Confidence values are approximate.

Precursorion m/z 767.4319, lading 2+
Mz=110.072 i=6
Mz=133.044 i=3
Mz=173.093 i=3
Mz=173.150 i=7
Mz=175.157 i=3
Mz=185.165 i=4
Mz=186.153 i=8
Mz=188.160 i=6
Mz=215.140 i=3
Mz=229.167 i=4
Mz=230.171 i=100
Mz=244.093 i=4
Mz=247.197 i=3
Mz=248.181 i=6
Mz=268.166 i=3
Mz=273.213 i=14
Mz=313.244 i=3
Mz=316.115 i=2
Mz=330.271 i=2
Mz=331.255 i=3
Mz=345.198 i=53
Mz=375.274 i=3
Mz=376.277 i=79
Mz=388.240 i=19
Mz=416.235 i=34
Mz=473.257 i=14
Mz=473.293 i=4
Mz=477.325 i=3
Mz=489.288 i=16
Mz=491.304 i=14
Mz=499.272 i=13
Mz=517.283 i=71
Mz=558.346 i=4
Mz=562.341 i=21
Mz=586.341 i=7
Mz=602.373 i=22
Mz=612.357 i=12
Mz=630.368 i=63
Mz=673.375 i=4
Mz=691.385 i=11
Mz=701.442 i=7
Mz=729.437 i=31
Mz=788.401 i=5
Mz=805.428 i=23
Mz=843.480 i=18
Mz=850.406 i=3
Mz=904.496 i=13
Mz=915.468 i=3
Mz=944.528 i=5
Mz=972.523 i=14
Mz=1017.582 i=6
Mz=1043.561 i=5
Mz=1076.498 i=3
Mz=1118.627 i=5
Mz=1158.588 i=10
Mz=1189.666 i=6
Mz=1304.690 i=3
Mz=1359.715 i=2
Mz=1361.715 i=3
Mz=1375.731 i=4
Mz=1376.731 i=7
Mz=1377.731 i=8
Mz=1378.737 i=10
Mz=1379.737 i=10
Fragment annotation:
376.277  y_1
491.304  y_2
562.341  y_3
691.385  y_4
805.428  y_5
904.496  y_6
1017.582  y_7
1118.627  y_8
1189.666  y_9
345.198  b_1
416.235  b_2
517.283  b_3
630.368  b_4
729.437  b_5
843.480  b_6
972.523  b_7
1043.561  b_8
1158.588  b_9
473.293  y_2-H2O
673.375  y_4-H2O
788.401  y_5-NH3
499.272  b_3-H2O
612.357  b_4-H2O
388.240  a_2
489.288  a_3
602.373  a_4
701.442  a_5
944.528  a_7
173.093  int. AT
215.140  int. TL
244.093  int. NE
316.115  int. EAD
230.171  cleaved tag
Hits:
  [TMT6plex]-N[Deamidated]ATLVNEADK[TMT6plex] 99%
Mods: a TMT 6/10/11-plex tag on the N-terminus, deamidation on N1 and a TMT 6/10/11-plex tag on K10; Calculated monoisotopic mass: 1532.8452 Da; Precursor error: +2.6 ppm; Bonds covered: 9 of 9; From protein: Aminopeptidase N (Anpep, P97449); Position in protein: 817-826; Order not fixed by the main ion series: none

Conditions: The analysed material came from Mus musculus. Sample details: strain: C57BL/6J; material: pancreatic islets.